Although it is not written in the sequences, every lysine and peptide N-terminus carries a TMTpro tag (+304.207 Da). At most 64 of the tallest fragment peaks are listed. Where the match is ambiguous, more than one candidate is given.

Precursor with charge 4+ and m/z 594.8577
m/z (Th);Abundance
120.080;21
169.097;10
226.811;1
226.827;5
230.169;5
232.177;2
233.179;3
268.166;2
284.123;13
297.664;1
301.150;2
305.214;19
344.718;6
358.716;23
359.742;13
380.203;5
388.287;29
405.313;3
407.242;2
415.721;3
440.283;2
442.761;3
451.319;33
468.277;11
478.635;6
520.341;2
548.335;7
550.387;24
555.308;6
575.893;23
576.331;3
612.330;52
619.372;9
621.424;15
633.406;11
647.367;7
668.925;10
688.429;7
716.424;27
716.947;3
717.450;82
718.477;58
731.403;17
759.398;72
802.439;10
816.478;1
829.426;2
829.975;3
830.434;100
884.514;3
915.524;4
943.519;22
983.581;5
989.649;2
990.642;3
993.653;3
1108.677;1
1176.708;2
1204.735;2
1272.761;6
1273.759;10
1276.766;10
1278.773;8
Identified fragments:
451.319  y1 +K
550.387  y2 +V
621.424  y3 +A
718.477  y4 +P
359.742  y4 2+
575.893  y5 2+ +K
633.406  y6 2+ +D
668.925  y7 2+ +A
717.450  y8 2+ +P
478.635  y8 3+
468.277  b1 +Y
555.308  b2 +S
612.330  b3 +G
759.398  b4 +F
830.434  b5 +A
943.519  b6 +L
829.975  b10 2+
440.283  a1
731.403  a4
802.439  a5
915.524  a6
169.097  PA internal
268.166  PAV internal
284.123  PAD internal
520.341  DK-CO internal
548.335  DK internal
619.372  ADK internal
716.424  PADK internal
884.514  PADKPA internal
120.080  imm F
305.214  tag ion
Possible peptides:
1. YSGFALPADKPAVK (99%)
Chemical formula: C93[13C]21H181N19[15N]6O28
Precursor mass error: -0.7 ppm
Bonds covered: 13 of 13
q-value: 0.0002
Taxon: Bdellovibrio bacteriovorus
Observed mass: 2375.402 Da

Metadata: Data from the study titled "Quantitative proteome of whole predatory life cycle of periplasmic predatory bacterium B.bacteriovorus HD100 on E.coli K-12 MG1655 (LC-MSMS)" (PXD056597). Species sampled: Bdellovibrio bacteriovorus HD100. Conditions of this sample: strain: HD100 and K-12 MG1655; material: cell pellet; genotype: wild type; medium: Ca/HEPES buffer. Protease: trypsin. Instrument | Orbitrap Fusion Lumos.